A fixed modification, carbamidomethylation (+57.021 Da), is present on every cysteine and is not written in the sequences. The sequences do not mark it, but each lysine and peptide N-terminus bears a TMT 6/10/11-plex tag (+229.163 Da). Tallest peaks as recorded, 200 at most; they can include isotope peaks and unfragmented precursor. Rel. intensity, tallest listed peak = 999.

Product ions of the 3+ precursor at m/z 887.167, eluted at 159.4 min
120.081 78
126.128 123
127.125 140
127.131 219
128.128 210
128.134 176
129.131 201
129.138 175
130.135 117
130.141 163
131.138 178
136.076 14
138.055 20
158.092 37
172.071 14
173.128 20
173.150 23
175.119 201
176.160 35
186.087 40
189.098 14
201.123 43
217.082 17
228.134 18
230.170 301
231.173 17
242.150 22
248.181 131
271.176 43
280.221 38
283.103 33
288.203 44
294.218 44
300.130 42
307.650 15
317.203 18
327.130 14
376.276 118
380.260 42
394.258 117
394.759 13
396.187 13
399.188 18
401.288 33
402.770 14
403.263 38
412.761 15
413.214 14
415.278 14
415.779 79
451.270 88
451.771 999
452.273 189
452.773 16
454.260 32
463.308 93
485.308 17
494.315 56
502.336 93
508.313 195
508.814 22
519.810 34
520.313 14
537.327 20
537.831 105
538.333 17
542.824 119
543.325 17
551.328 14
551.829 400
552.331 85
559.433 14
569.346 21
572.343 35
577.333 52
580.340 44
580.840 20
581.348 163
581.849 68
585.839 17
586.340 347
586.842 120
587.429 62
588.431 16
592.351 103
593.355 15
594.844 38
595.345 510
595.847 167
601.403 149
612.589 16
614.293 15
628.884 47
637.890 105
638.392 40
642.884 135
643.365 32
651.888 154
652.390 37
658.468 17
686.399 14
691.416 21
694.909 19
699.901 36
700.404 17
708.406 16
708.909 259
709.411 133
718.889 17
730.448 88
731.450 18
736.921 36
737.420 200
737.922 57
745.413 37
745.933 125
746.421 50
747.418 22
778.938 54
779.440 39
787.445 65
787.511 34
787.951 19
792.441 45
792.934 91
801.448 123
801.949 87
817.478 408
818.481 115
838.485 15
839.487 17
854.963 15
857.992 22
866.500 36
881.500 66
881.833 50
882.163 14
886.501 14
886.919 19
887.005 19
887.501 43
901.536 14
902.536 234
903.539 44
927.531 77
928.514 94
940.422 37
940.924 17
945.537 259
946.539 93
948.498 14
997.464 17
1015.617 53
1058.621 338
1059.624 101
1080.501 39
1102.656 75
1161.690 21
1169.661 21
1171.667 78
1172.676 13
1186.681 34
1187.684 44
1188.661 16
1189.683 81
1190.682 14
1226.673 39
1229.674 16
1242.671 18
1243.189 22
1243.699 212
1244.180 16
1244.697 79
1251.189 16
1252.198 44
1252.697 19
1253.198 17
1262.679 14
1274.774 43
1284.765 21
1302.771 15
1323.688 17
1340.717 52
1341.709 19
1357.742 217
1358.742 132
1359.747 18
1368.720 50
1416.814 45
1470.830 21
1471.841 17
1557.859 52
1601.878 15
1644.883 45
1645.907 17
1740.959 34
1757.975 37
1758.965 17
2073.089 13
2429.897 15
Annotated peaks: reporter ion (126.128); reporter ion (127.125); reporter ion (127.131); reporter ion (128.128); reporter ion (128.134); reporter ion (129.131); reporter ion (129.138); reporter ion (130.135); reporter ion (130.141); reporter ion (131.138); y1-NH3 (158.092); int NG (172.071); int LS-CO (173.128); y1 (175.119); int GQ (186.087); int LS (201.123); int SE (217.082); int LN (228.134); whole tag (230.170); whole tag M+1 (231.173); int QL (242.150); y2-NH3 (271.176); y2 (288.203); b1++ (294.218); int NGQ (300.130); b3++ (394.258); b3++ M+1 (394.759); y3 (401.288); int LNGQ (413.214); b4++ (451.771); b4++ M+1 (452.273); b4++ M+2 (452.773); y4-NH3 (485.308); y4 (502.336); b5++ (508.313); b5++ M+1 (508.814); b6-H2O++ (542.824); b6-H2O++ M+1 (543.325); b6++ (551.829); b6++ M+1 (552.331); a1 (559.433); b7-H2O++ (586.340); b7-H2O++ M+1 (586.842); b1 (587.429); b1 M+1 (588.431); b7++ (595.345); b7++ M+1 (595.847); y5 (601.403); b8-H2O++ (642.884); b8++ (651.888); b8++ M+1 (652.390); b2 (658.468); b9-H2O++ (699.901); b9-H2O++ M+1 (700.404); b9++ (708.909); b9++ M+1 (709.411); y6 (730.448); y6 M+1 (731.450); b10++ (737.420); b10++ M+1 (737.922); b3 (787.511); b11-H2O++ (792.441); b11-NH3++ (792.934); b11++ (801.448); b11++ M+1 (801.949); y7 (817.478); y7 M+1 (818.481); b12++ (857.992); precursor-NH3+++ (881.500); precursor-NH3+++ M+1 (881.833); precursor-NH3+++ M+2 (882.163); b4 (902.536); b4 M+1 (903.539); y8-H2O (927.531); y8-NH3 (928.514); y8 (945.537); y8 M+1 (946.539); b5 (1015.617); y9 (1058.621); y9 M+1 (1059.624); b6 (1102.656); a7 (1161.690); y10-NH3 (1169.661); b7-H2O (1171.667); b7-H2O M+1 (1172.676); y10 (1186.681); y10 M+1 (1187.684); b7 (1189.683); b7 M+1 (1190.682); y11-NH3 (1226.673); b19++ (1243.189); y11 (1243.699); y11 M+1 (1244.697); a8 (1274.774); b8-H2O (1284.765); b8 (1302.771); y12-NH3 (1340.717); y12 (1357.742); y12 M+1 (1358.742); y12 M+2 (1359.747); b9 (1416.814); y13 (1470.830); y13 M+1 (1471.841); y14 (1557.859); b11 (1601.878); y15 (1644.883); y16-NH3 (1740.959); y16 (1757.975); y16 M+1 (1758.965); y19 (2073.089)
Possible identities: {"KAEDLSSLNGQLQSEVTLLR": 0.90}
Modifications: only the fixed ones
Formula: C109[13C]8H201N29[15N]2O38
Theoretical neutral mass: 2658.4958 Da
Matched intensity: 78%
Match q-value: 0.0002
Species: Homo sapiens
Measured neutral mass: 2658.479 Da
Order taken from the database: none

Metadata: Derived from Homo sapiens. Sample conditions: material: lung tissue; clinical group: never-smoker lung adenocarcinoma without EGFR or ALK alteration; extract: tryptic peptides, high-pH reversed-phase fraction, global proteome; fraction: 21. Protease used: trypsin. Note that the data were acquired on Q Exactive with HCD fragmentation.